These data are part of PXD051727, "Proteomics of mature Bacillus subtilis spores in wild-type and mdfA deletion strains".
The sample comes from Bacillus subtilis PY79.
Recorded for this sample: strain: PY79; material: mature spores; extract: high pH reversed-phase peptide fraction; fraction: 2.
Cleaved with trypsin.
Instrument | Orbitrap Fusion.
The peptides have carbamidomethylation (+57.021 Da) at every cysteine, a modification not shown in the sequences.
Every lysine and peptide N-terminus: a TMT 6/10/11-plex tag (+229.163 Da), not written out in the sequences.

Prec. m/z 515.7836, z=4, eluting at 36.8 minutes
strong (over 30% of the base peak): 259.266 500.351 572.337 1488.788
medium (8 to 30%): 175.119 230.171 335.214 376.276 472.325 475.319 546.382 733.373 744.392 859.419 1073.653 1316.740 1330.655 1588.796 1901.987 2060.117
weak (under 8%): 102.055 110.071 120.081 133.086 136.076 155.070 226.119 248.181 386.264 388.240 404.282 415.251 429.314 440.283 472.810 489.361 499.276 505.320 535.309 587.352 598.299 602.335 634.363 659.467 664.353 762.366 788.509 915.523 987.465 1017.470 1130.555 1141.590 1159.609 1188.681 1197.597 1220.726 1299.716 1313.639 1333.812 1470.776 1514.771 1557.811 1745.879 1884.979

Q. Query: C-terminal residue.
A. Arginine [R].

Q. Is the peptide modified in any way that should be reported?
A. Yes. Modification entry: deamidation on N3.

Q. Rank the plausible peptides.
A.
  RAN[Deamidated]GDQDEKDLLAR (firm)

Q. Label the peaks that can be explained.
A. 102.06 -> imm. E | 175.12 -> y1 | 230.17 -> intact tag | 429.31 -> a2 | 440.28 -> b2-NH3 | 472.33 -> y4 | 472.81 -> y6++ | 572.34 -> b3 | 587.35 -> y5 | 602.34 -> internal DEK | 744.39 -> b5 | 987.47 -> b7 | 1073.65 -> y7 | 1188.68 -> y8 | 1299.72 -> y9-NH3 | 1316.74 -> y9 | 1470.78 -> y11-H2O | 1488.79 -> y11 | 1588.80 -> b10 | 2060.12 -> precursor

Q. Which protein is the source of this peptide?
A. Bifunctional cytochrome P450/NADPH--P450 reductase 1 (cypD, O08394), residues 226 to 239.